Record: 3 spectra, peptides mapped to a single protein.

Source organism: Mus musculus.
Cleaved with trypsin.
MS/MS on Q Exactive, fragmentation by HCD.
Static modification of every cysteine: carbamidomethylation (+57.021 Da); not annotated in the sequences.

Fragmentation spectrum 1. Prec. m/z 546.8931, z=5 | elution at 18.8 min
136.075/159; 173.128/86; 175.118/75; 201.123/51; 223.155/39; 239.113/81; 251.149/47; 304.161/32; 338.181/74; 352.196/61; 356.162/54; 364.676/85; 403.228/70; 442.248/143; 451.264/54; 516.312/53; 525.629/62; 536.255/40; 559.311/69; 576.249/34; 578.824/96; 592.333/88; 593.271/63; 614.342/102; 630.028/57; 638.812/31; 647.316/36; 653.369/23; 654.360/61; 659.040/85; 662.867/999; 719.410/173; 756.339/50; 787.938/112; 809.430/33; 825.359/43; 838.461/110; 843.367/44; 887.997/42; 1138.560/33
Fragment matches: y12^2+ 662.867, y13^2+ 719.410, Y immonium 136.075, y12^3+ 442.248, y14^2+ 787.938, y15^2+ 838.461, y11^2+ 614.342, y10^2+ 578.824, y16^3+ 592.333, internal SL-28 173.128, y18^3+ 659.040, internal TH 239.113, y1 175.118, internal VTH 338.181, y3 403.228, y15^3+ 559.311, b6 593.271, y14^3+ 525.629, internal THI 352.196, y12-17^2+ 654.360, y17^3+ 630.028, internal LVTH 451.264, y4 516.312, internal SL 201.123, b7 756.339, internal HL 251.149, b8 843.367, b8-18 825.359, y16^2+ 887.997, b5 536.255, internal HL-28 223.155, b12^2+ 647.316, b6-17 576.249, b11-18 1138.560, y2 304.161
Match: GNNHLGYSLVTHIPAGARDIQIVER (99%)

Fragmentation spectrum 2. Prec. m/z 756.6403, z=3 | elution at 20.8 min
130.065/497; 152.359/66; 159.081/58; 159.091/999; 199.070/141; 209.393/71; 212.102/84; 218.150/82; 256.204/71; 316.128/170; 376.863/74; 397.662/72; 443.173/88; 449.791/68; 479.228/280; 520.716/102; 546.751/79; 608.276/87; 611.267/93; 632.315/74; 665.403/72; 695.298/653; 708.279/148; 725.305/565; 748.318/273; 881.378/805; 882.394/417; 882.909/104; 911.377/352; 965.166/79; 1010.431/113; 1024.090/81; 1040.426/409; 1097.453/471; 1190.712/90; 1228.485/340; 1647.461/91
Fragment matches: W immonium 159.091, y7 881.378, y6 695.298, b7 725.305, y9 1097.453, b9 1040.426, b8 911.377, y10 1228.485, y4 479.228, internal WE 316.128, b7-17 708.279, y8 1010.431, b4 443.173, y5 608.276, b2 212.102, y2 218.150
Match: NPACGPQWEMSEWSECTAK (98%)

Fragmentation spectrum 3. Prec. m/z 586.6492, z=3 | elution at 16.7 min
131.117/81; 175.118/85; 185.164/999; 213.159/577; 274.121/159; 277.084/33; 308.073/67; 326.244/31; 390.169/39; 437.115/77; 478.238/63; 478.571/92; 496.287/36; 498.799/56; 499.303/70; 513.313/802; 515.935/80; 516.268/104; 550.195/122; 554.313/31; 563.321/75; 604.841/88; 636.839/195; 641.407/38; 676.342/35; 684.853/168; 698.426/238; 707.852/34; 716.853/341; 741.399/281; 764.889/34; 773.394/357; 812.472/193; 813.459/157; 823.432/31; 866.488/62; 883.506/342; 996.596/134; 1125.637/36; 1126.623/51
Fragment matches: a2 185.164, y4 513.313, b2 213.159, y13^2+ 773.394, y8 883.506, y12^2+ 716.853, y13-64^2+ 741.399, y6 698.426, y11^2+ 636.839, y7 812.472, y12-64^2+ 684.853, internal LC 274.121, y9 996.596, internal LCM[Oxidation]E 550.195, y13^3+ isotope 516.268, y12^3+ isotope 478.571, y11-64^2+ 604.841, y1 175.118, y13^3+ 515.935, internal CM[Oxidation]E 437.115, y10^2+ 563.321, y9^2+ isotope 499.303, internal CM[Oxidation] 308.073, y12^3+ 478.238, y8-17 866.488, y9^2+ 498.799, internal M[Oxidation]EL 390.169, y5 641.407, y10 1125.637, y4-17 496.287, y12-18^2+ 707.852, y13-17^2+ 764.889, internal M[Oxidation]E 277.084, y10-18^2+ 554.313, b3 326.244
Match: LVLCM[Oxidation]ELANGKPQIR (99%)

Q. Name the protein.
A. ADAMTS-like protein 2 (Adamtsl2, Q7TSK7).

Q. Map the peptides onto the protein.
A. GNNHLGYSLVTHIPAGARDIQIVER (223-247), NPACGPQWEMSEWSECTAK (688-706), LVLCMELANGKPQIR (824-838).

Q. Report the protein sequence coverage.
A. 59 of its 957 residues (6%).